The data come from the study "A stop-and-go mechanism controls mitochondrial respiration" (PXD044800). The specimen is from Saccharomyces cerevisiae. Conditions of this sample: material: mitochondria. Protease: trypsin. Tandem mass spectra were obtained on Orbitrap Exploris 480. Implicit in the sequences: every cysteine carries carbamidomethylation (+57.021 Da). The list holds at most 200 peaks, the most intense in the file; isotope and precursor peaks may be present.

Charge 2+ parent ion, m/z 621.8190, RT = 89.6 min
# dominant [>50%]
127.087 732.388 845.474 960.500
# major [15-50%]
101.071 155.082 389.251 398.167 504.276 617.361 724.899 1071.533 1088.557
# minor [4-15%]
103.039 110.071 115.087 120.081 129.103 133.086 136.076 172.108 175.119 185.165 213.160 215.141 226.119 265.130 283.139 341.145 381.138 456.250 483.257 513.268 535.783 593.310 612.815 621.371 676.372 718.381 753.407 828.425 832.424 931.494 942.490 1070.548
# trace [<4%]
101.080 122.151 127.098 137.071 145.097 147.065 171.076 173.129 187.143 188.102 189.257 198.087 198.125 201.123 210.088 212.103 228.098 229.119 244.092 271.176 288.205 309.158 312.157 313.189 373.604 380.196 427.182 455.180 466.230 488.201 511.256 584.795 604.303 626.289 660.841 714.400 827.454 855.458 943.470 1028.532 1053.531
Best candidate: GPQDIDLDTIR 0.99
Elemental formula: C52H87N15O20
Precursor error: -1.4 ppm
Share of listed intensity explained: 76%
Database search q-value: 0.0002
Source protein: Mitochondrial inner membrane i-AAA protease supercomplex subunit MGR1 (MGR1, P25573)
Organism: Saccharomyces cerevisiae
Precursor neutral mass: 1241.623 Da
Order not shown by the fragments: none
Fragment ions: 175.119 (y1 +R) | 288.205 (y2 +I) | 389.251 (y3 +T) | 504.276 (y4 +D) | 617.361 (y5 +L) | 732.388 (y6 +D) | 845.474 (y7 +I) | 960.500 (y8 +D) | 1088.557 (y9 +Q) | 593.310 (y10^2 +P) | 155.082 (b2 +GP) | 283.139 (b3 +Q) | 398.167 (b4 +D) | 511.256 (b5 +I) | 271.176 (y2-NH3) | 827.454 (y7-H2O) | 942.490 (y8-H2O) | 943.470 (y8-NH3) | 1070.548 (y9-H2O) | 1071.533 (y9-NH3) | 535.783 (y9-H2O^2) | 584.795 (y10-NH3^2) | 137.071 (b2-H2O) | 265.130 (b3-H2O) | 381.138 (b4-NH3) | 127.087 (a2) | 483.257 (a5) | 612.815 (p-H2O^2) | 187.143 (internal TI-CO) | 198.125 (internal PQ-CO) | 201.123 (internal DI-CO) | 215.141 (internal TI) | 226.119 (internal PQ) | 229.119 (internal DI) | 244.092 (internal QD) | 341.145 (internal PQD) | 101.071 (immonium Q)